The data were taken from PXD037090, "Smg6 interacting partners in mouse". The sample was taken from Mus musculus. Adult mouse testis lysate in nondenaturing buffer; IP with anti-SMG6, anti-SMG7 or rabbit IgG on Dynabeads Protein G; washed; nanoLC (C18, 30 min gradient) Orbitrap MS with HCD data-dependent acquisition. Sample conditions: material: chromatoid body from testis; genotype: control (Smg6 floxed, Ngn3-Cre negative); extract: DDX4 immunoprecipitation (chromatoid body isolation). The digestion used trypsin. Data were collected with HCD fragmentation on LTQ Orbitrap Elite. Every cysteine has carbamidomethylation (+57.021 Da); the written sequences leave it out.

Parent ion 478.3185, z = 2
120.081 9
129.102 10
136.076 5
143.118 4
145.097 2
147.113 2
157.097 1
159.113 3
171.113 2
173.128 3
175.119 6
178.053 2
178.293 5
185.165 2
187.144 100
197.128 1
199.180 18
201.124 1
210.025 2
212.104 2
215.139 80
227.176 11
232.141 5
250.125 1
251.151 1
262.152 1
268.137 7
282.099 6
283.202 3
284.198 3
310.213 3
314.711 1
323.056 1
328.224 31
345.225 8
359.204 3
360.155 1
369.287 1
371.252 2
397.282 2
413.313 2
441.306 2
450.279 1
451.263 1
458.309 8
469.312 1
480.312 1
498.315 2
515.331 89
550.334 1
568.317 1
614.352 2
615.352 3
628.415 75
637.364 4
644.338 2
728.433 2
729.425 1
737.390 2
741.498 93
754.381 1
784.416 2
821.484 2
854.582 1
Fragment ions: int(LG-CO) at 143.118 | int(LG) at 171.113 | y1 at 175.119 | a2 at 187.144 | b2-H2O at 197.128 | int(LL-CO) at 199.180 | b2 at 215.139 | int(LL) at 227.176 | y2 at 232.141 | int(LLG) at 284.198 | b3-H2O at 310.213 | y6++ at 314.711 | b3 at 328.224 | y3 at 345.225 | y7++ at 371.252 | int(LLLG) at 397.282 | a4 at 413.313 | b4 at 441.306 | y4 at 458.309 | precursor-H2O++ at 469.312 | y5 at 515.331 | y6 at 628.415 | y7 at 741.498 | y8 at 854.582
Best candidate: TLLLGLLGR
Estimated probability: 99%
Other candidates: none found
Formula: C44H82N12O11
Theoretical neutral mass: 954.6226 Da
Precursor mass error: -0.2 ppm
Explained intensity: 84%
Bond coverage: 8 of 8
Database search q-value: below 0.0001
Neutral mass: 954.622 Da
Residues the ladder does not order: none